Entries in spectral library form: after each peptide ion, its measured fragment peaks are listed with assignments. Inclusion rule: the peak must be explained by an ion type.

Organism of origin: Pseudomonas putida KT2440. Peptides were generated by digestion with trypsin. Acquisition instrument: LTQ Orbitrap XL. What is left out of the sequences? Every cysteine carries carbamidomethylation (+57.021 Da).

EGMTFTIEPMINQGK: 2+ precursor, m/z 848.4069
187.071 15 b2
221.128 2 internal TF-CO
249.123 8 internal TF
300.101 8 b3-H2O
318.112 5 b3
401.148 19 b4-H2O
419.163 5 b4
446.235 34 y4
548.220 2 b5-H2O
559.320 7 y5
649.259 8 b6-H2O
770.384 5 y7-NH3
787.411 100 y7
898.441 22 y8-H2O
916.453 43 y8
1029.542 28 y9
1130.583 48 y10
1277.654 19 y11
Probability correct: 99%